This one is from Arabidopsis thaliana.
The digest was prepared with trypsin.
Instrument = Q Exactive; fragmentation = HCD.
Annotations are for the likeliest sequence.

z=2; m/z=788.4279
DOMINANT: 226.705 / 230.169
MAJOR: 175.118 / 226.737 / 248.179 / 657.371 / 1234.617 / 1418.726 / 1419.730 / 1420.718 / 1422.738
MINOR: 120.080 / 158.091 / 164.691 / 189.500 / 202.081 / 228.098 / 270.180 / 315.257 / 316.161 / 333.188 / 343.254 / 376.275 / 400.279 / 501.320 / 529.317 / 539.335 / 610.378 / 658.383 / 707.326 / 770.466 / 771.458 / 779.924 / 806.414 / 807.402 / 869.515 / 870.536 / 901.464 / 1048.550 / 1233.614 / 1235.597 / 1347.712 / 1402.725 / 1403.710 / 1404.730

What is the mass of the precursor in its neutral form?
Applying (m/z − 1.00728) × 2 yields 1574.841 Da.

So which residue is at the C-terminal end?
Arginine, symbol R.

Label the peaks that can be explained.
y1 at 175.118, y3 at 333.188, y7 at 707.326, y8 at 806.414, y12 at 1233.614, b1 at 343.254, b2 at 400.279, b3 at 529.317, b4 at 657.371, b5 at 770.466, b6 at 869.515, y1-NH3 at 158.091, y3-NH3 at 316.161, y9-H2O at 901.464, a1 at 315.257, a3 at 501.320, p-NH3 2+ at 779.924, cleaved tag at 230.169, b4 isotope at 658.383

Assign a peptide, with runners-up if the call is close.
* [TMT6plex]-LGEQLVSSAEGTR: 0.99

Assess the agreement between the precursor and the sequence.
Calculated m/z 788.4306 implies an error of -3.5 ppm.

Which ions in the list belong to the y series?
y1, y3, y7, y8 and y12.